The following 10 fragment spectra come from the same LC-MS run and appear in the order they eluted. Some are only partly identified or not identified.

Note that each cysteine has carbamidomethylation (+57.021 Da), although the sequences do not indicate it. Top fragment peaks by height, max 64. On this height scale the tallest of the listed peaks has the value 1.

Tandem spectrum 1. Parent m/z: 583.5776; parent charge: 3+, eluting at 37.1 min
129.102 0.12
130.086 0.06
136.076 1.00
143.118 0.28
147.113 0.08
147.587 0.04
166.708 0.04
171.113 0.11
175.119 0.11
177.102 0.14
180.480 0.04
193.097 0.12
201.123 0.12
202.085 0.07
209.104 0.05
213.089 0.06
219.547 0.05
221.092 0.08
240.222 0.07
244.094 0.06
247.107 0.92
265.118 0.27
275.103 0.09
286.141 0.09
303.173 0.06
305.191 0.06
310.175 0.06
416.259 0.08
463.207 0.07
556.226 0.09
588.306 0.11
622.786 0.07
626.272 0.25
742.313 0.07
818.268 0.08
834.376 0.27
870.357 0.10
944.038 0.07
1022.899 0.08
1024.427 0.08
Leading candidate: unassigned

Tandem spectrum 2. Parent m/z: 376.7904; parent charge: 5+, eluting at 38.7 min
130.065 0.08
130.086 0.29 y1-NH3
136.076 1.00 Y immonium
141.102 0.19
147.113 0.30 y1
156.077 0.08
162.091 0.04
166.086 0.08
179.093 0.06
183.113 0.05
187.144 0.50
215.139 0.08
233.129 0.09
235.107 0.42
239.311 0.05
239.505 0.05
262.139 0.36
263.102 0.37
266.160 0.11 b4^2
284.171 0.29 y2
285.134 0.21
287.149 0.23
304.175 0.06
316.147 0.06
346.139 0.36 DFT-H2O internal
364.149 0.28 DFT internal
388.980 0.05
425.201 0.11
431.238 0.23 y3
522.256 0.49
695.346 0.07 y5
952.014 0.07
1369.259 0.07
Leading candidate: NLFRPSHADFTYFHK
Reliability: high, 85%
Elemental formula: C89H122N24O22
Calculated mass: 1878.9166 Da
Error: -0.5 ppm

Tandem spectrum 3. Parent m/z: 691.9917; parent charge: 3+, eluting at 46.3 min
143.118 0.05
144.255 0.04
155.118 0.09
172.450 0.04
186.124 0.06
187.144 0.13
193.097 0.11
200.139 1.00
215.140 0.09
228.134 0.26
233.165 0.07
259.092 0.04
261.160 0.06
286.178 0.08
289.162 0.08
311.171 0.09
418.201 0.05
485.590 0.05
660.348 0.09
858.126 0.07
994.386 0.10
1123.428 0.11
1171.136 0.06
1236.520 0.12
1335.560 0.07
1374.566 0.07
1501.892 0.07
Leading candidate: unknown

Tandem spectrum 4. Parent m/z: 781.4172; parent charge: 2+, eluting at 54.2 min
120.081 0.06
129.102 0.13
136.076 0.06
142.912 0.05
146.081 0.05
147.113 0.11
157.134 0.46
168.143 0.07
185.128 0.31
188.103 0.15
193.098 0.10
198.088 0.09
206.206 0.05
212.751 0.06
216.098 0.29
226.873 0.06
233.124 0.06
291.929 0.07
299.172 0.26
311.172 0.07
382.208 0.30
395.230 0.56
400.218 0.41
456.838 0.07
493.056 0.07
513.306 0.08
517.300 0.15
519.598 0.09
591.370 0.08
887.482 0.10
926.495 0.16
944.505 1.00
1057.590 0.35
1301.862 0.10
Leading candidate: unassigned

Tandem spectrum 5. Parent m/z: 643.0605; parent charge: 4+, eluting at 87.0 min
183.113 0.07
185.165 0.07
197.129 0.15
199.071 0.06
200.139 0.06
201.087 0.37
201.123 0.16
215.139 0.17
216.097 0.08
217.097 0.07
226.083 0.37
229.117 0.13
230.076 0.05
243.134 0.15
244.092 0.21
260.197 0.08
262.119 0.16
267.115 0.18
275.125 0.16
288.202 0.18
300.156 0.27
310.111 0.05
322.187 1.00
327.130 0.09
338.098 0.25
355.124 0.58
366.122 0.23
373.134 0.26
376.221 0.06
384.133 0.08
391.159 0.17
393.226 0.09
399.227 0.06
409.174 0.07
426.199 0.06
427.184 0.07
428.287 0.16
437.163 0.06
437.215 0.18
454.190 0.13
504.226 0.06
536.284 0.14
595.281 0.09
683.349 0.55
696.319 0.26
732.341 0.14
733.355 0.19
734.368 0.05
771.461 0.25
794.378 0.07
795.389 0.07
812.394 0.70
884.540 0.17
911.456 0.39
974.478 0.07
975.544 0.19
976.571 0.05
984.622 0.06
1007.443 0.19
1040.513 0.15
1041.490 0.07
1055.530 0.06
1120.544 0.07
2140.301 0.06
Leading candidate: unknown
Part of the spectrum fits: ENEVEFVDFR (2+), giving b2 244.092, y2 322.187, b3 373.134, y3 437.215, y4 536.284, y5 683.349, y6 812.394

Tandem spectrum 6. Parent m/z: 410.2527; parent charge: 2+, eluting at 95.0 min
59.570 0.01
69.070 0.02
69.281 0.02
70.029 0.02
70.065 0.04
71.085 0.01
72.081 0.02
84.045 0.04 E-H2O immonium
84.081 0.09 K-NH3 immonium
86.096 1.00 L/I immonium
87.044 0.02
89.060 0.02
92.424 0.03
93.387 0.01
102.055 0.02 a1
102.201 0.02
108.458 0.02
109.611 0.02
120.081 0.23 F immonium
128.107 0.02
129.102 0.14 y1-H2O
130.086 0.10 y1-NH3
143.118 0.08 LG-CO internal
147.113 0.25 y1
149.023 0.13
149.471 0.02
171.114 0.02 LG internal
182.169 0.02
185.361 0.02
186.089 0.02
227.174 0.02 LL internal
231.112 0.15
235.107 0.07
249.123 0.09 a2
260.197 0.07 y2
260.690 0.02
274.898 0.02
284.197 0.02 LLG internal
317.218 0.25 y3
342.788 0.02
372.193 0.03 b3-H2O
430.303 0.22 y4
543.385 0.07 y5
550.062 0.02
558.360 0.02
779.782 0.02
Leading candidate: EFLLGLK
Reliability: high, 90%
Elemental formula: C40H66N8O10
Calculated mass: 818.4902 Da
Error: +0.8 ppm

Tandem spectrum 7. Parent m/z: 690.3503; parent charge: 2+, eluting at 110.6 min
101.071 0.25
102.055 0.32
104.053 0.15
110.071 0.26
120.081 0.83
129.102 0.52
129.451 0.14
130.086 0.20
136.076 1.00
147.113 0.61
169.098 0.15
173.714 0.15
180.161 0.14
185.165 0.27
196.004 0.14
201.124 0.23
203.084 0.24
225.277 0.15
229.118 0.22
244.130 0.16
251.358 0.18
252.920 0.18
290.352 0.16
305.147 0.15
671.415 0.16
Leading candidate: none found

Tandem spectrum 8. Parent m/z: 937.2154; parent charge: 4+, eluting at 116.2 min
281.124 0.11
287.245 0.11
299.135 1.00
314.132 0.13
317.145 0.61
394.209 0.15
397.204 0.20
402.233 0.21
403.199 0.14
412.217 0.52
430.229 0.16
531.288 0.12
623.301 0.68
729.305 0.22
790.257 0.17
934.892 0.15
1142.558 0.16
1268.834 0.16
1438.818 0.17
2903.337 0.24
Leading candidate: none found

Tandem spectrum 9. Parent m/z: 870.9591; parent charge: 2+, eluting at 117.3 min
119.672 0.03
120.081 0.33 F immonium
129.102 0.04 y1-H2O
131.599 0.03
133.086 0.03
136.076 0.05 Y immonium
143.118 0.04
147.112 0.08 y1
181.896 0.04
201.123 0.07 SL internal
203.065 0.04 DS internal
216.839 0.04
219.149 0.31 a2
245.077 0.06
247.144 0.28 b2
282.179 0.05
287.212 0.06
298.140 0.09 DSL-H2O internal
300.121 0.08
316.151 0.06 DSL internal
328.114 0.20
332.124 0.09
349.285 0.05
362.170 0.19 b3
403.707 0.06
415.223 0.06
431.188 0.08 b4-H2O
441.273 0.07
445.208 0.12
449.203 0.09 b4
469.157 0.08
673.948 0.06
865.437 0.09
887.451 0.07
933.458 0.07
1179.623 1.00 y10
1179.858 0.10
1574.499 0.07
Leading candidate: VFDSLPSTQTYLLEK
Reliability: moderate, 75%

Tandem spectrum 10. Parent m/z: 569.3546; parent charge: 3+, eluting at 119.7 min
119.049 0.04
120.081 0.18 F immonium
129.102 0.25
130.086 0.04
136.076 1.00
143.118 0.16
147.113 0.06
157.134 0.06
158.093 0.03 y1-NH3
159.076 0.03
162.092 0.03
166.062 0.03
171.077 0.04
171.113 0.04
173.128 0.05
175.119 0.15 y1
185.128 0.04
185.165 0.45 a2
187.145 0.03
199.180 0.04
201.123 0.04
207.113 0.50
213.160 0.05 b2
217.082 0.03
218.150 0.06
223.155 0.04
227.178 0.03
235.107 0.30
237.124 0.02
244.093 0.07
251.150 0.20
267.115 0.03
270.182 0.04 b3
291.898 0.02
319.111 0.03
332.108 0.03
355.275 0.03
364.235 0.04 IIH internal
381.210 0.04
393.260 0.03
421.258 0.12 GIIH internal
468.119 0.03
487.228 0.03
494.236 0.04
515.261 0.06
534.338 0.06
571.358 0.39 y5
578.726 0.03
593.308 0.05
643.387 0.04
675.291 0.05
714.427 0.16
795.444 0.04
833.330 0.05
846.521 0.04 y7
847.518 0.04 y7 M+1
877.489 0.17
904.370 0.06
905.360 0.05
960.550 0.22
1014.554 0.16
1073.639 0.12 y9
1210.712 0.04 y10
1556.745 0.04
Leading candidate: VLGIIHLNFKPIVSR
Reliability: high, 95%
Elemental formula: C81H136N22O18
Calculated mass: 1705.0403 Da
Error: +1.0 ppm

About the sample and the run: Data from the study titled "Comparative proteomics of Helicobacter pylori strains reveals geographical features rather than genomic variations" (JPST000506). Sample conditions: organism: Helicobacter pylori. Enzyme used for proteolysis: trypsin.